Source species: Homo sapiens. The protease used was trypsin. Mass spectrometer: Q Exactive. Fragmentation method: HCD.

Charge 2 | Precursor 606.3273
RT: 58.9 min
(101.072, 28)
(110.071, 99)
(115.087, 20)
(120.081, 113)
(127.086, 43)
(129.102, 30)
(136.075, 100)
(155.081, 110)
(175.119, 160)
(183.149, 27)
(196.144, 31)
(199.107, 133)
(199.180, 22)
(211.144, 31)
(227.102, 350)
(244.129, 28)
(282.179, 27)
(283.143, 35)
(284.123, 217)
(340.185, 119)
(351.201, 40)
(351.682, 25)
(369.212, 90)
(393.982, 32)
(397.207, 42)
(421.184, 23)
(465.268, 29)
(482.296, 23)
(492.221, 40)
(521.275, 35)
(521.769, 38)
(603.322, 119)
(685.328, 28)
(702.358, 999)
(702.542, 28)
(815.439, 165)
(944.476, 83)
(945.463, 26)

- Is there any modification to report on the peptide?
  No, nothing to report.

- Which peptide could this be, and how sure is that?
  {"LGPEIPLAMDR": "confident"}

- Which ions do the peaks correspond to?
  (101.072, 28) ?
(110.071, 99) ?
(115.087, 20) ?
(120.081, 113) ?
(127.086, 43) GP-28 internal
(129.102, 30) ?
(136.075, 100) ?
(155.081, 110) GP internal
(175.119, 160) y1
(183.149, 27) IP-28 internal
(196.144, 31) ?
(199.107, 133) PE-28 internal
(199.180, 22) ?
(211.144, 31) IP internal
(227.102, 350) PE internal
(244.129, 28) ?
(282.179, 27) PLA internal
(283.143, 35) ?
(284.123, 217) GPE internal
(340.185, 119) PEI internal
(351.201, 40) ?
(351.682, 25) y6^2+
(369.212, 90) a4
(393.982, 32) ?
(397.207, 42) b4
(421.184, 23) y3
(465.268, 29) ?
(482.296, 23) ?
(492.221, 40) y4
(521.275, 35) y9^2+
(521.769, 38) ?
(603.322, 119) ?
(685.328, 28) y6-17
(702.358, 999) y6
(702.542, 28) ?
(815.439, 165) y7
(944.476, 83) y8
(945.463, 26) ?